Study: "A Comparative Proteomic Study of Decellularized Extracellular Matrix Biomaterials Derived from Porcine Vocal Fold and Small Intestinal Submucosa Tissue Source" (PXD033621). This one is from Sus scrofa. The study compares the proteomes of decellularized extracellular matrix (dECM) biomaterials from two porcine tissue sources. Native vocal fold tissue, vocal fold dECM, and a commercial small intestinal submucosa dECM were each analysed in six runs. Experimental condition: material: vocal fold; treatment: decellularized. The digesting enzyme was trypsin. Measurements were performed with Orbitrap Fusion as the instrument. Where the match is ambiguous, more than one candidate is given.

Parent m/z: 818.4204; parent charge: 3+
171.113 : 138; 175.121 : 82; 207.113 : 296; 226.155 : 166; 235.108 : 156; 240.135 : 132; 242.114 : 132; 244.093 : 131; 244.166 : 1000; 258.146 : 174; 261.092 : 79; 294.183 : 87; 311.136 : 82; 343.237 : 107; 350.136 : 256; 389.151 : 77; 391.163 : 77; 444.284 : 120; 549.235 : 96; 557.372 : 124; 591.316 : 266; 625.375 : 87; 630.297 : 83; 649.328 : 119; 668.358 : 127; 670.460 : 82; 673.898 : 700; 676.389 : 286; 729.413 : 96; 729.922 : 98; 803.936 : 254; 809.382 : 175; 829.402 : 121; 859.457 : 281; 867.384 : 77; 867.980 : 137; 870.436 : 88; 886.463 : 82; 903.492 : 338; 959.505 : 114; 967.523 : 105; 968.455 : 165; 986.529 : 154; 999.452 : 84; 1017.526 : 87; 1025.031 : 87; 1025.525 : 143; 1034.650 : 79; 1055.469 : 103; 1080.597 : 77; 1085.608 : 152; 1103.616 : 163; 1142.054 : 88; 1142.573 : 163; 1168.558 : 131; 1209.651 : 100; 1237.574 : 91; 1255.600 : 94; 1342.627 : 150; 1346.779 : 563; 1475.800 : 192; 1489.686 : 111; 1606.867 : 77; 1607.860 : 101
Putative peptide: GISFDQAQMEPSQNHLLLTVPK
Assignment confidence: near certain, 99%
PTMs: none | Formula: C108H173N29O34S | Error: -1.1 ppm | Backbone bonds with an ion: 16 of 21
Fragment annotation: y2 at 244.166; y3 at 343.237; y4 at 444.284; y5 at 557.372; y6 at 670.460; y9 at 1034.650; y11^2 at 625.375; y12 at 1346.779; y12^2 at 673.898; y13 at 1475.800; y14 at 1606.867; y14^2 at 803.936; y15^2 at 867.980; y16^2 at 903.492; y17^2 at 967.523; y18^2 at 1025.031; y20^2 at 1142.054; b2 at 171.113; b3 at 258.146; y2-H2O at 226.155; y13-H2O^2 at 729.413; y15-NH3^2 at 859.457; b3-H2O at 240.135; b6-H2O at 630.297; b8-H2O at 829.402; int(SF-CO) at 207.113; int(SF) at 235.108; int(DQ) at 244.093; int(ME) at 261.092; int(SFD) at 350.136; int(QME) at 389.151; int(FDQ) at 391.163; y18^2 M+1 at 1025.525; y14 M+1 at 1607.860